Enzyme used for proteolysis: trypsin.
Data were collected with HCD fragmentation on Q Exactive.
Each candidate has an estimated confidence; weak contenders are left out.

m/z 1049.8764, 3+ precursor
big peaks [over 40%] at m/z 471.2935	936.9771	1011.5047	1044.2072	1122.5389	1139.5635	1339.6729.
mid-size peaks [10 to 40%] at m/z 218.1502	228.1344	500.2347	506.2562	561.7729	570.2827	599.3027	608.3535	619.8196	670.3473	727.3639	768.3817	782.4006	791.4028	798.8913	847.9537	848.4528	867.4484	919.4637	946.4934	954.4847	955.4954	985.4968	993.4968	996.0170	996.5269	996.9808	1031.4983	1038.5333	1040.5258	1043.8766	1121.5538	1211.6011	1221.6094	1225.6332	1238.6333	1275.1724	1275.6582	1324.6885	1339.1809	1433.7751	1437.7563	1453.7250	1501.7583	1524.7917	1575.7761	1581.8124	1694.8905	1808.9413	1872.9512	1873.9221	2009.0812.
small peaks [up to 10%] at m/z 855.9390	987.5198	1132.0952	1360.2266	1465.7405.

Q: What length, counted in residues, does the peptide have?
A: Residue count: 30.

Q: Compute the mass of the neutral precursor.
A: A neutral mass of 3146.607 Da follows from (m/z − 1.00728) × 3.

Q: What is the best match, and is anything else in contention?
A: GLEEAVTERPELLSGLNTVQGSVC[+57.0215]HPGVAK, 99%

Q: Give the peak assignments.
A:
m/z 218.1502: y2
m/z 471.2935: y5
m/z 608.3535: y6
m/z 768.3817: y7
m/z 867.4484: y8
m/z 954.4847: y9
m/z 1011.5047: y10
m/z 506.2562: y10 2+
m/z 1139.5635: y11
m/z 570.2827: y11 2+
m/z 1238.6333: y12
m/z 619.8196: y12 2+
m/z 1339.6729: y13
m/z 670.3473: y13 2+
m/z 1453.7250: y14
m/z 727.3639: y14 2+
m/z 855.9390: y17 2+
m/z 1275.1724: y24 2+
m/z 1360.2266: y26 2+
m/z 500.2347: b5
m/z 599.3027: b6
m/z 985.4968: b9
m/z 1211.6011: b11
m/z 1324.6885: b12
m/z 1437.7563: b13
m/z 1524.7917: b14
m/z 1581.8124: b15
m/z 791.4028: b15 2+
m/z 1694.8905: b16
m/z 847.9537: b16 2+
m/z 1808.9413: b17
m/z 955.4954: b18 2+
m/z 2009.0812: b19
m/z 1339.1809: b25 2+
m/z 1465.7405: b28 2+
m/z 993.4968: y10-H2O
m/z 1121.5538: y11-H2O
m/z 1122.5389: y11-NH3
m/z 561.7729: y11-NH3 2+
m/z 1221.6094: y12-NH3
m/z 782.4006: b15-H2O 2+
m/z 946.4934: b18-H2O 2+
m/z 996.0170: b19-H2O 2+
m/z 996.5269: b19-NH3 2+
m/z 1132.0952: b22-H2O 2+
m/z 1043.8766: parent-H2O 3+
m/z 1044.2072: parent-NH3 3+
m/z 228.1344: int LN
m/z 848.4528: b16 2+ iso1

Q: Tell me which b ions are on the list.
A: b5, b6, b9, b11, b12, b13, b14, b15, b16, b17, b18, b19, b25 and b28.